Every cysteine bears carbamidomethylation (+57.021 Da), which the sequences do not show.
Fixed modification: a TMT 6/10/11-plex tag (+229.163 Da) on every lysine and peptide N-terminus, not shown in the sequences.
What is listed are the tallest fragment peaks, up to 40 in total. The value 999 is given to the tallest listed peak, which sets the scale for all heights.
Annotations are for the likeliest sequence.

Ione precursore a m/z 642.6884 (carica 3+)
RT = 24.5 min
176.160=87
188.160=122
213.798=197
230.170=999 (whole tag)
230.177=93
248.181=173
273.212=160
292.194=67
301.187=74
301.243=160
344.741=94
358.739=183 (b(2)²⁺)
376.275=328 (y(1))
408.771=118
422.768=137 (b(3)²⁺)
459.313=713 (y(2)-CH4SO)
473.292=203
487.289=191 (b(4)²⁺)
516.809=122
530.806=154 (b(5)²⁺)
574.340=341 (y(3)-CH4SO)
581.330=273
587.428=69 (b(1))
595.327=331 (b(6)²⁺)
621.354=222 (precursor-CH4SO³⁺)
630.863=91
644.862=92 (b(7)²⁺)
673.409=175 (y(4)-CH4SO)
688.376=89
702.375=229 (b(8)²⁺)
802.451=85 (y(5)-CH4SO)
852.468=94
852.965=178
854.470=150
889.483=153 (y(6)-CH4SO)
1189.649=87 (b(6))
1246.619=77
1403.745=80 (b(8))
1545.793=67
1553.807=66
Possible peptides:
  KEQESEVDM[Oxidation]K | 99%
Modified residues: oxidation on M9 | Monoisotopic mass: 1925.0384 Da | Precursor error: +2.6 ppm | Matched intensity: 62% | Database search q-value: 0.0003 | Protein match: NADH dehydrogenase [ubiquinone] iron-sulfur protein 8, mitochondrial (Ndufs8, Q8K3J1) | Taxon: Mus musculus | Precursor neutral mass: 1925.043 Da | Stretches of unproven order: none

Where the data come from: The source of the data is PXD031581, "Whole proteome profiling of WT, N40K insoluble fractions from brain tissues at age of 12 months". The sample was obtained from Mus musculus. Insoluble proteome of hippocampus from 12-month-old wild-type and N40K transgenic mice (splicing-related Alzheimer's disease model) was profiled to find protein changes in insoluble fractions. Samples were TMT-multiplexed and fractionated by basic pH reverse-phase chromatography before LC-MS/MS. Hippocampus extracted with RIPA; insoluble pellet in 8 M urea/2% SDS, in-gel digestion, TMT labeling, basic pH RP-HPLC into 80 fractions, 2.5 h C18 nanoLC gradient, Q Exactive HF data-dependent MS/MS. Sample details: run type: fraction series; material: hippocampus; time: 12 months of age; extract: RIPA-insoluble fraction (8 M urea, 2% SDS); tmt mix: wild type and N40K transgenic; fraction: 32. Proteolysis: trypsin. Acquisition details: instrument Q Exactive HF, fragmentation HCD.